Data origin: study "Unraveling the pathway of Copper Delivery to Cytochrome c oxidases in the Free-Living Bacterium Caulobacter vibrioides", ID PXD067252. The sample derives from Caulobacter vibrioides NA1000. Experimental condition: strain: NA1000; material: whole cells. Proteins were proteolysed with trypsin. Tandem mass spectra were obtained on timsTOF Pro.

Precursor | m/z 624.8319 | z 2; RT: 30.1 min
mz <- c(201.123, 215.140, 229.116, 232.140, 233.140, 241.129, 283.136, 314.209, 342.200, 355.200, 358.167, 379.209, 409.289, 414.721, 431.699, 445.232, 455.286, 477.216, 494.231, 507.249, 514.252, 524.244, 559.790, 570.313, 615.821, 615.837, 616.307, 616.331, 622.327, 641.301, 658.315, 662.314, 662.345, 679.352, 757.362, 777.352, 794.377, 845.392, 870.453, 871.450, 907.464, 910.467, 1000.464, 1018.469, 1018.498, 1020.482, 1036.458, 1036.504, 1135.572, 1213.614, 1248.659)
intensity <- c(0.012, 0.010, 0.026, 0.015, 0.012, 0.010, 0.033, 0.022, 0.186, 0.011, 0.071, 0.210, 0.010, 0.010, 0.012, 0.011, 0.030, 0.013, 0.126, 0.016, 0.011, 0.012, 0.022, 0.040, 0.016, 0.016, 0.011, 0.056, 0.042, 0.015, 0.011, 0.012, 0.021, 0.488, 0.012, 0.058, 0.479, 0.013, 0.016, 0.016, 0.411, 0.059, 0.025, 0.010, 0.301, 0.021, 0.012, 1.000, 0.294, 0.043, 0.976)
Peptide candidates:
1. LVELDGKDFGR [99%]
Precursor mass error: -1.4 ppm
Matched intensity: 89%
Bonds covered: 9 of 10
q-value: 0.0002
Protein match: Fumarylacetoacetase superfamily protein (CCNA_02614, A0A0H3CB03)
Location: 219-229
Taxon: Caulobacter vibrioides
Measured neutral mass: 1247.649 Da
Termini: one end was not made by the enzyme
Order not fixed by the main ion series: G10-R11
Assigned peaks: 232.140 y2; 379.209 y3; 494.231 y4; 622.327 y5; 679.352 y6; 794.377 y7; 907.464 y8; 1036.504 y9; 1135.572 y10; 342.200 b3; 455.286 b4; 570.313 b5; 870.453 b8; 777.352 y7-NH3; 445.232 y8-H2O++; 1018.498 y9-H2O; 314.209 a3; 615.821 parent-H2O++; 1248.659 parent; 201.123 internal VE-CO; 229.116 internal VE; 871.450 b8 isotope